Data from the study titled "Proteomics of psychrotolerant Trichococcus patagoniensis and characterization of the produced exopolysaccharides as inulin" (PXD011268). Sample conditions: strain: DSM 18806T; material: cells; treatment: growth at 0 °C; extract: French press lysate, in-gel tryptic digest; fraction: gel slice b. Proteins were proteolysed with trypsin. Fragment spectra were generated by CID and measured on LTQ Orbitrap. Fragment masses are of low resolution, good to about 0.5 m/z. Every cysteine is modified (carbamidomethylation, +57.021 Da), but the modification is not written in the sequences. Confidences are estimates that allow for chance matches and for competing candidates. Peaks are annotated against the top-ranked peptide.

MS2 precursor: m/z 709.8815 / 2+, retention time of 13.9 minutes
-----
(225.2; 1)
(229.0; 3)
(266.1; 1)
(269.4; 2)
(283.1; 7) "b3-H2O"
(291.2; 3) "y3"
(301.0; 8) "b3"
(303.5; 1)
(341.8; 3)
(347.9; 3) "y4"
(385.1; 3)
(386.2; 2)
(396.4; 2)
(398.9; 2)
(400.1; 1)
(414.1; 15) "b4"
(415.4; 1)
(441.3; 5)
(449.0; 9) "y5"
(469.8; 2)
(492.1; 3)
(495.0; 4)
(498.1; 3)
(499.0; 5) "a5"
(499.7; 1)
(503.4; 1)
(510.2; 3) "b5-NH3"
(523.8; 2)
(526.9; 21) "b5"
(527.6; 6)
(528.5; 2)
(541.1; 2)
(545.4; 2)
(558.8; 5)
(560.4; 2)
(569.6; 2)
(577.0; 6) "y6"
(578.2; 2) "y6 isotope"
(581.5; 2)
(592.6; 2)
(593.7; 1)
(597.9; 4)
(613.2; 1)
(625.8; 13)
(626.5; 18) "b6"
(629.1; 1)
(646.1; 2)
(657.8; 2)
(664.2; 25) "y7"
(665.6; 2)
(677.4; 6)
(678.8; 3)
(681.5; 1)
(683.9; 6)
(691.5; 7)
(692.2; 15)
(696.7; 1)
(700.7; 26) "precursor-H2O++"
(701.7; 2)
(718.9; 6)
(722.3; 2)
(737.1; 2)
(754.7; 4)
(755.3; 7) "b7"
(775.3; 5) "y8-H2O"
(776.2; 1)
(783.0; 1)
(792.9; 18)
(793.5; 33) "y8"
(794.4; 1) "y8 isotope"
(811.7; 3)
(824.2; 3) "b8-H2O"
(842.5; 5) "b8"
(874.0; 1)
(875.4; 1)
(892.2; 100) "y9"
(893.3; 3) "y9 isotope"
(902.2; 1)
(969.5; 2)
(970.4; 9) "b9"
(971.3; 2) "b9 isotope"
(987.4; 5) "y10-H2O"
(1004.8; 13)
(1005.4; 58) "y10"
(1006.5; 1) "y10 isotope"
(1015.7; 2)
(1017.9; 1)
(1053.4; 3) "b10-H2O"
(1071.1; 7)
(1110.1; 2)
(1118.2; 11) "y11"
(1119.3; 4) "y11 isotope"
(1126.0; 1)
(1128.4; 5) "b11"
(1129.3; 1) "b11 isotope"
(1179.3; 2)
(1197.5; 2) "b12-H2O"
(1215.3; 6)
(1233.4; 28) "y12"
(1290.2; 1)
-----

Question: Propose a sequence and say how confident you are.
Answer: GKDIIVESQTGSGK
Estimated probability: 99%

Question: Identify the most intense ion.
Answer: What appears at m/z 892.2 is y9, namely the last 9 residues (VESQTGSGK), charge 1+.